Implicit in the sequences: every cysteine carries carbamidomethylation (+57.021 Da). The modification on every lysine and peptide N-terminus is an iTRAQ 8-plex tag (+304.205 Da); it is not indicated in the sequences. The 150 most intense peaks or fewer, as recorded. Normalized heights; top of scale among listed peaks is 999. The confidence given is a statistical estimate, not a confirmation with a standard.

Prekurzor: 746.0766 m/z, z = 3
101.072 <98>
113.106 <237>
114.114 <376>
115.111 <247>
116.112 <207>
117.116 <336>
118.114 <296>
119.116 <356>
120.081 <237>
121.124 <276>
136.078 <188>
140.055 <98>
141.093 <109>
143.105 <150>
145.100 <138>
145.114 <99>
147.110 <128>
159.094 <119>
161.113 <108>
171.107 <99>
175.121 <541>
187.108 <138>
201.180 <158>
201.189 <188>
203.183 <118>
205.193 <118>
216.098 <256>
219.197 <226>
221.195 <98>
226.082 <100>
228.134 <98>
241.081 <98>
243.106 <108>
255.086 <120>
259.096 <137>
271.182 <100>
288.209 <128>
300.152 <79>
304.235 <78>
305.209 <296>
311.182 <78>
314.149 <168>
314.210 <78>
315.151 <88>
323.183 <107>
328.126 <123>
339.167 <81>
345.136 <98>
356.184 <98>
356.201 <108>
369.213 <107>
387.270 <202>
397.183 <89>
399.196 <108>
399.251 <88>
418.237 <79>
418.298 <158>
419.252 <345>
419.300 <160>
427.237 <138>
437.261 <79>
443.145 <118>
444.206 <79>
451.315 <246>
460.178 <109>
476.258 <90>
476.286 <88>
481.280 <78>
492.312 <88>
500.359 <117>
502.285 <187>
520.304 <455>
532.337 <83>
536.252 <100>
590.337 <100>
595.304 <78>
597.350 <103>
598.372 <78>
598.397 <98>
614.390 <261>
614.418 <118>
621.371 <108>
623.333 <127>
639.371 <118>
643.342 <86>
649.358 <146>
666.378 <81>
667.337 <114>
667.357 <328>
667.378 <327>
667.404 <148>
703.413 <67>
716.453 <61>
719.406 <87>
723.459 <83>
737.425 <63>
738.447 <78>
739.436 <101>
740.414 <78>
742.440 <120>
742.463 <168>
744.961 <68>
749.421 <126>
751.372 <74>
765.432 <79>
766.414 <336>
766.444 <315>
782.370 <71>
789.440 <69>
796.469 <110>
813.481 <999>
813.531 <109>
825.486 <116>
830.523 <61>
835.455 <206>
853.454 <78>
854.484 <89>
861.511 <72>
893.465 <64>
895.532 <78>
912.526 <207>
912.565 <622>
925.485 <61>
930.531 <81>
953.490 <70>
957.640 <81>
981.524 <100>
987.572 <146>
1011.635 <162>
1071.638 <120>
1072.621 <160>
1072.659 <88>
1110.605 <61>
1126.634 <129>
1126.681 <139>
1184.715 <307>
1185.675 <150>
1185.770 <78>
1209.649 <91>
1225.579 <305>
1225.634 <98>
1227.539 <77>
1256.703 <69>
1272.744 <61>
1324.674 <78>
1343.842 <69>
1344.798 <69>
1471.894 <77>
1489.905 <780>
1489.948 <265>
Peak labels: y_1 +R at 175.12, y_2 +I at 288.21, y_3 +V at 387.27, y_4 +I at 500.36, y_5 +N at 614.39, y_6 +Q at 742.46, y_7 +A at 813.48, y_8 +V at 912.57, y_9 +V at 1011.64, y_10 +D at 1126.68, b_1 +N at 419.25, b_2 +T at 520.30, b_3 +F at 667.38, b_4 +V at 766.44, b_6 +SQ at 981.52, b_8 +ED at 1225.58, b_9 +V at 1324.67, y_2-NH3 at 271.18, y_7-NH3 at 796.47, y_8-NH3 at 895.53, b_2-H2O at 502.29, b_3-H2O at 649.36, b_4-NH3 at 749.42, b_5-H2O at 835.46, a_2 at 492.31, a_3 at 639.37, a_4 at 738.45, precursor-NH3+++ at 740.41, internal AQN at 314.15, Q immonium at 101.07, reporter ion at 113.11, reporter ion at 114.11, reporter ion at 115.11, reporter ion at 116.11, reporter ion at 117.12, reporter ion at 118.11, reporter ion at 119.12
Peptide candidates: {"NTFVSQEDVVAQNIVIR": "99%"}
Molecular formula: C91[13C]7H162N27[15N]O31
Share of listed intensity explained: 39%
Bonds covered: 15 of 16
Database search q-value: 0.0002
Taxon: Arachis hypogaea
Stretches of unproven order: S5-Q6

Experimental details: Organism: Arachis hypogaea. Sample details: run type: fraction series; material: shell; extract: high-pH reversed-phase peptide fraction; itraq channels: mixed treatment conditions. The proteins underwent trypsin digestion. For these measurements the instrument was TripleTOF 5600.